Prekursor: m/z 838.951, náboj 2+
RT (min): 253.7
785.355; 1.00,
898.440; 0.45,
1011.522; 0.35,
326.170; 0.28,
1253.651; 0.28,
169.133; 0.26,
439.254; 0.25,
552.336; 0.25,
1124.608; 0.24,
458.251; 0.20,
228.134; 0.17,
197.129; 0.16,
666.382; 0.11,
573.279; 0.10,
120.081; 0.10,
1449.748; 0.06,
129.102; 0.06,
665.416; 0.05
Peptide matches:
1. LNPVELLIPDDWPR [50%]
2. INPVELLIPDDWPR [50%]
Leucine and isoleucine cannot be told apart here.
Matched peaks, assuming the first:
- PV-28 internal, 169.133
- PV internal, 197.129
- b2, 228.134
- PVE internal, 326.170
- PVEL internal, 439.254
- y3, 458.251
- PVELL internal, 552.336
- y4, 573.279
- b6, 666.382
- y6, 785.355
- y7, 898.440
- y8, 1011.522
- y9, 1124.608
- y10, 1253.651

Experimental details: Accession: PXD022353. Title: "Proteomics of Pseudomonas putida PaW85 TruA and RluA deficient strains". The sample was prepared from Pseudomonas putida KT2440. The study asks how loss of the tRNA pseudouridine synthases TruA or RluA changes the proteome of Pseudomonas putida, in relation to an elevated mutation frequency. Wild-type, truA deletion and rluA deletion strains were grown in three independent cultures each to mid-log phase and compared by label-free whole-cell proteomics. Sample conditions: strain: PaW85 (KT2440 isogenic); material: whole cells; genotype: wild type; medium: M9 glucose + casamino acids; time: mid-log phase. The protease used was trypsin. The peptides were measured on LTQ Orbitrap XL.